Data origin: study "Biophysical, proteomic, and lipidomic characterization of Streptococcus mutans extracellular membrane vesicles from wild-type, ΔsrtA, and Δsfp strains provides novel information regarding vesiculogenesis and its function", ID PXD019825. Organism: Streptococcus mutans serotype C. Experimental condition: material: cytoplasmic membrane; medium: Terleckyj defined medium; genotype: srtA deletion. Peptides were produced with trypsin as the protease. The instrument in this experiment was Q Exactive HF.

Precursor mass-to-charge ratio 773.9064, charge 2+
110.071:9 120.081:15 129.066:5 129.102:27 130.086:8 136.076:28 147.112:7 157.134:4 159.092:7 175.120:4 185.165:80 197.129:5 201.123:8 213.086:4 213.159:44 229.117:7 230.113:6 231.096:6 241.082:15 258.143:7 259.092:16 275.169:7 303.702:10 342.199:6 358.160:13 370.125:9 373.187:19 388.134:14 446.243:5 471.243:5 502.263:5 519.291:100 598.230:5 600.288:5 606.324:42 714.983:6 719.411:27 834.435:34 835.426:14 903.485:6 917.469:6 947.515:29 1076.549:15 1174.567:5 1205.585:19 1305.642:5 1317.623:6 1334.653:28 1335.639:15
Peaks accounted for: y1 = 147.112 | y2 = 275.169 | y4 = 519.291 | y5 = 606.324 | y6 = 719.411 | y7 = 834.435 | y8 = 947.515 | y9 = 1076.549 | y10 = 1205.585 | y11 = 1334.653 | b2 = 213.159 | b3 = 342.199 | b4 = 471.243 | b5 = 600.288 | y1-H2O = 129.102 | y1-NH3 = 130.086 | y2-NH3 = 258.143 | y4-NH3 = 502.263 | y11-NH3 = 1317.623 | a2 = 185.165 | internal LS = 201.123 | internal VE = 229.117 | internal EE-CO = 231.096 | internal EE-H2O = 241.082 | internal EE = 259.092 | internal VEE = 358.160 | internal EEE-H2O = 370.125 | internal PFQ = 373.187 | internal EEE = 388.134 | imm(F) = 120.081
Top hit: LVEEELDLSPFQK - secure
PTMs: none | Chemical formula: C70H111N15O24 | Precursor mass error: +3.6 ppm | Matched intensity: 81% | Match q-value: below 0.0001 | Taxon: Streptococcus mutans | Observed mass: 1545.798 Da